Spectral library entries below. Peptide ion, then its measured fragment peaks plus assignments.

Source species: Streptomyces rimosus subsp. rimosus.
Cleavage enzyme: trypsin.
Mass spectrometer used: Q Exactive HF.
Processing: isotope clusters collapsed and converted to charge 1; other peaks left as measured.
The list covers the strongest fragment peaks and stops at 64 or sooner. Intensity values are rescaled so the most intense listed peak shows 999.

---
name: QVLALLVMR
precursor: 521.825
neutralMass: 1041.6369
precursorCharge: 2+
peak_mz: [74.061, 84.045, 84.081, 86.097, 101.071, 102.055, 104.053, 110.072, 112.087, 116.071, 120.081, 129.103, 136.076, 143.117, 147.113, 155.081, 158.092, 171.113, 175.120, 182.129, 183.114, 183.150, 185.166, 191.087, 197.129, 199.108, 200.140, 210.123, 211.144, 213.160, 217.133, 226.119, 228.135, 245.130, 246.156, 246.181, 283.141, 323.207, 324.190, 327.169, 395.232, 401.288, 405.228, 432.258, 447.733, 518.315, 548.287, 631.397, 695.353, 696.361, 702.434, 715.411, 716.410, 773.485, 796.398, 797.408, 815.518, 830.441, 831.442, 943.532, 944.527, 1024.640, 1041.573, 1043.550]
i: [51, 93, 59, 999, 87, 64, 53, 203, 47, 45, 423, 120, 117, 79, 56, 57, 65, 124, 446, 232, 172, 642, 64, 153, 46, 53, 256, 103, 146, 46, 68, 49, 81, 48, 62, 44, 58, 52, 107, 63, 46, 199, 58, 97, 55, 172, 100, 172, 77, 127, 344, 92, 279, 56, 111, 168, 453, 148, 584, 47, 387, 105, 602, 545]
assignment: [null, "imm Q-NH3", null, "imm L/I", "a1", null, "imm M", null, "imm R-NH3", null, null, null, null, null, null, null, "y1-NH3", null, "y1", null, null, null, null, null, null, null, "a2", "b2-H2O", null, null, null, null, "b2", null, null, null, null, "b3-H2O", "b3-NH3", null, "b4-NH3", null, "y3", null, null, "y4", null, "y5", null, null, "y6", null, null, null, null, null, "y7", null, null, null, null, null, null, null]
ID confidence: secure, 99%

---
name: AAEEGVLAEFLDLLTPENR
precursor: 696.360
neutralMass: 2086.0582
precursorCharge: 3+
peak_mz: [175.119, 185.129, 199.108, 199.181, 201.087, 201.124, 229.118, 233.165, 259.091, 272.125, 286.139, 289.162, 301.115, 314.172, 316.114, 330.129, 342.201, 348.156, 357.174, 369.178, 376.187, 397.172, 401.168, 418.204, 428.213, 452.252, 458.184, 461.236, 470.260, 479.263, 486.217, 498.232, 505.229, 510.253, 515.258, 529.261, 539.246, 557.257, 572.280, 576.266, 581.293, 599.297, 616.306, 642.345, 652.332, 670.341, 689.351, 711.379, 729.390, 741.378, 777.464, 824.462, 835.431, 842.475, 870.421, 939.488, 957.503, 1017.490, 1052.578, 1070.588, 1132.600, 1199.640, 1217.656, 1245.606]
i: [90, 49, 38, 35, 87, 57, 80, 34, 49, 90, 40, 230, 44, 59, 40, 33, 38, 48, 38, 54, 114, 66, 45, 65, 36, 36, 45, 44, 37, 38, 60, 127, 38, 46, 999, 77, 48, 178, 172, 58, 46, 96, 978, 44, 43, 165, 115, 130, 613, 126, 54, 36, 54, 252, 171, 91, 457, 93, 45, 145, 131, 36, 51, 68]
assignment: ["y1", "internal LA", "internal TP", null, "internal AE", "internal LD-CO", "internal LD", null, "internal EE", "b3", "internal EGV", "y2", null, "internal LAE", "internal EEG", "internal AEE", "internal LDL", "internal AEF", null, null, "internal FLD", null, "b4", "y3", null, null, null, null, null, null, null, "y4-NH3", "internal EFLD", null, "y4", "a6", "b6-H2O", "b6", null, null, null, null, "y5", "a7", "b7-H2O", "b7", null, "y6-H2O", "y6", "b8", null, "y7-H2O", null, "y7", "b9", "y8-H2O", "y8", "b10", "y9-H2O", "y9", null, "y10-H2O", "y10", "b12"]
ID confidence: secure, 99%

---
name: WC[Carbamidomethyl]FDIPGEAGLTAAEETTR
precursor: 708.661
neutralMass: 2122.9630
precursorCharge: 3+
peak_mz: [147.113, 155.082, 159.092, 171.113, 173.093, 173.129, 175.120, 187.108, 197.129, 199.181, 201.124, 215.103, 215.139, 229.119, 276.167, 284.125, 318.182, 347.118, 355.163, 377.217, 411.226, 412.183, 423.135, 479.264, 497.275, 506.261, 510.297, 525.270, 552.290, 586.298, 608.304, 609.217, 616.345, 624.336, 635.301, 683.321, 694.305, 706.339, 722.296, 737.422, 777.378, 814.400, 828.429, 830.394, 878.425, 901.427, 918.497, 956.470, 991.514, 1001.564, 1030.526, 1048.533, 1055.566, 1057.509, 1071.542, 1091.579, 1103.585, 1133.471, 1240.645, 1368.703, 1384.679, 1416.734, 1497.755, 1695.872]
i: [108, 137, 273, 96, 101, 404, 307, 218, 135, 91, 368, 205, 95, 105, 108, 319, 95, 193, 186, 107, 134, 94, 154, 145, 119, 207, 91, 99, 97, 101, 122, 150, 115, 112, 313, 94, 137, 779, 352, 99, 688, 115, 96, 324, 999, 401, 129, 97, 113, 131, 86, 258, 117, 118, 121, 340, 104, 185, 118, 92, 168, 224, 91, 124]
assignment: [null, "internal PG", "imm W", "internal GL", "internal TA", null, "y1", null, "internal LT-H2O", null, "internal DI-CO", null, "internal LT", "internal DI", "y2", "internal PGE", null, "b2", "internal PGEA", "y3", null, "internal PGEAG", "internal C[Carbamidomethyl]FD", null, null, "y4", null, "internal PGEAGL", null, null, null, "b4", null, null, "y5", null, "a5", "y6", "b5", null, "y7", null, null, null, "y8", null, null, null, "y9", null, "y10-H2O", "y10", null, null, null, null, null, "b10", null, null, "y14-H2O", null, "y15-H2O", null]
ID confidence: secure, 99%

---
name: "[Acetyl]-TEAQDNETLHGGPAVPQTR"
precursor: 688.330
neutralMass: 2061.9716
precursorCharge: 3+
peak_mz: [143.118, 144.064, 154.050, 155.082, 169.097, 173.092, 175.119, 183.077, 200.103, 201.085, 226.119, 227.103, 232.110, 243.081, 255.098, 259.139, 260.107, 270.143, 273.108, 311.134, 314.169, 344.145, 363.200, 389.252, 476.285, 484.256, 501.280, 514.255, 559.283, 573.310, 589.370, 595.295, 600.349, 670.343, 690.409, 762.390, 768.440, 825.459, 834.413, 859.436, 882.478, 901.512, 917.488, 958.527, 1015.554, 1019.541, 1091.509, 1098.590, 1116.603, 1132.628, 1142.605, 1197.588, 1202.545, 1233.660, 1233.668, 1270.644, 1344.700, 1376.733, 1476.753, 1591.787, 1684.784, 1702.818, 1719.844, 1790.885]
i: [45, 53, 46, 68, 60, 55, 253, 68, 49, 42, 59, 51, 46, 49, 616, 81, 140, 67, 163, 67, 59, 139, 99, 64, 78, 87, 920, 41, 56, 160, 75, 47, 72, 47, 45, 261, 213, 218, 47, 41, 884, 184, 41, 157, 293, 705, 50, 99, 601, 78, 291, 102, 44, 51, 69, 88, 48, 999, 215, 414, 42, 379, 157, 176]
assignment: [null, "b1", null, "internal GP", "internal PA", "internal EA-CO", "y1", "internal EA-H2O", "internal AQ", "internal EA", "internal PQ", null, null, null, "b2-H2O", "y2-NH3", null, null, "b2", null, null, "b3", null, null, null, "y4-NH3", "y4", null, null, null, null, null, "y5", null, null, null, "y7", "y8", null, null, "y9", null, null, null, null, "y10", null, null, null, "y11", null, null, null, null, "y12", null, "y13-H2O", null, "y14", "y15", null, "y16-NH3", "y16", "y17"]
ID confidence: secure, 99%

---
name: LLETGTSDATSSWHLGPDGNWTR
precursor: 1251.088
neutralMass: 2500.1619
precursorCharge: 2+
peak_mz: [175.120, 191.080, 199.182, 227.176, 350.221, 356.220, 387.154, 462.188, 462.251, 529.278, 536.289, 633.313, 699.355, 817.400, 845.391, 846.408, 862.420, 902.413, 904.435, 1015.500, 1073.496, 1073.984, 1152.560, 1194.588, 1233.104, 1233.593, 1243.079, 1243.558, 1338.635, 1373.708, 1425.676, 1430.703, 1458.711, 1486.685, 1489.737, 1490.726, 1493.778, 1512.698, 1514.717, 1562.739, 1582.774, 1599.775, 1613.754, 1615.776, 1621.781, 1656.830, 1657.804, 1681.855, 1684.795, 1745.838, 1772.937, 1782.883, 1799.837, 1846.914, 1868.890, 1869.878, 1886.870, 1954.038, 2044.944, 2146.975, 2261.089, 2275.027, 2483.172, 2520.253]
i: [176, 43, 97, 99, 35, 44, 42, 33, 46, 35, 61, 732, 89, 60, 171, 60, 35, 999, 58, 590, 151, 93, 459, 48, 50, 145, 161, 68, 181, 39, 171, 34, 106, 258, 47, 90, 94, 224, 33, 83, 32, 277, 182, 36, 47, 47, 58, 76, 368, 200, 60, 43, 121, 63, 111, 146, 62, 70, 92, 34, 58, 146, 324, 72]
assignment: ["y1", null, "a2", "b2", null, "b3", null, null, "y3", null, null, "y5", null, "b8", "y7", null, null, "y8", null, "y9", "y20^2", null, "y10", null, null, null, null, null, "y11", null, "y12", null, null, "b14", null, null, null, "y13", null, null, null, "b15", "y14", null, null, null, null, null, "y15", null, null, null, "y16", null, "b18", "b18+i", "y17", null, "y19", null, null, "y21", null, null]
ID confidence: secure, 99%